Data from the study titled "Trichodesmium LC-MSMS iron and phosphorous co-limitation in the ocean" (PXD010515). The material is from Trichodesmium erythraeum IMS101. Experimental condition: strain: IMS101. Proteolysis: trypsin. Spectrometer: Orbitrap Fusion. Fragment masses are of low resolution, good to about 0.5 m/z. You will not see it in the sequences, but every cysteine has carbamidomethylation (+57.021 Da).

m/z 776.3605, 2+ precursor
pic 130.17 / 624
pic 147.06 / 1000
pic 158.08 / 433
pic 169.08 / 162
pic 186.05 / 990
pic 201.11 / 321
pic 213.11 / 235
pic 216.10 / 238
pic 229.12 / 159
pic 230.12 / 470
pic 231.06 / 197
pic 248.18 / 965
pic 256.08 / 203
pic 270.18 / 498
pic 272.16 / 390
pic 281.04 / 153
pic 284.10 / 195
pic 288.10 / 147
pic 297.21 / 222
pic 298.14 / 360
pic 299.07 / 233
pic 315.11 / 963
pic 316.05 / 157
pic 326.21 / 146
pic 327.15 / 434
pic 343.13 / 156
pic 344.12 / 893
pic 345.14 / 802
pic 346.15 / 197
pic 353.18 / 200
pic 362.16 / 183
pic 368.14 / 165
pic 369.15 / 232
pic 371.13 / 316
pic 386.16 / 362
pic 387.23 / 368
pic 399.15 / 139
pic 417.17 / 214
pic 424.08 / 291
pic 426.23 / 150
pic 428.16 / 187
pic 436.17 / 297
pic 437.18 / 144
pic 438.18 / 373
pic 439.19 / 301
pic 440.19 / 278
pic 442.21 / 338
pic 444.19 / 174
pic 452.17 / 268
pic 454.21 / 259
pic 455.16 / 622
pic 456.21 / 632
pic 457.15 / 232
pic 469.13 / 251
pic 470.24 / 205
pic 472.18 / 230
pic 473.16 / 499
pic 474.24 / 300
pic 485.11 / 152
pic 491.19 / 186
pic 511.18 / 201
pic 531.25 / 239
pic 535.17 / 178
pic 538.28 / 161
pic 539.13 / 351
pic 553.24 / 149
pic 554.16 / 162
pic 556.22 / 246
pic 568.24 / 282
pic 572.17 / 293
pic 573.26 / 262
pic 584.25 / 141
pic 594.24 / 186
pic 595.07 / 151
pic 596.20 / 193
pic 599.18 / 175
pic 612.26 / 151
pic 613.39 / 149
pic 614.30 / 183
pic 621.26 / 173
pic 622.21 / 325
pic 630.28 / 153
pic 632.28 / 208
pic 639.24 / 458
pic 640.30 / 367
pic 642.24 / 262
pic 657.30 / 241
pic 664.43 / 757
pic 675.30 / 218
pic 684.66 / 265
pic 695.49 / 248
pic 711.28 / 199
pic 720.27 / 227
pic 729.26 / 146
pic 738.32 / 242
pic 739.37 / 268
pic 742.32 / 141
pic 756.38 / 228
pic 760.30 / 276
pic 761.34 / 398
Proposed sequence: NAEASTTVSTVENTQ
Chance of being right: 0.99
Monoisotopic mass: 1550.7060 Da | Bonds covered: 9 of 14 | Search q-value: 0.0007 | Protein: Large ribosomal subunit protein uL29 (rpmC, Q110B5) | Species: Trichodesmium erythraeum | Measured neutral mass: 1550.706 Da
Annotated peaks:
147.06  y1
158.08  a2
169.08  b2-NH3
186.05  b2
248.18  y2
298.14  b3-NH3
315.11  b3
362.16  y3
368.14  b4-H2O
369.15  b4-NH3
386.16  b4
455.16  b5-H2O
473.16  b5
491.19  y4
556.22  b6-H2O
657.30  b7-H2O
675.30  b7
756.38  b8-H2O
760.30  y7-H2O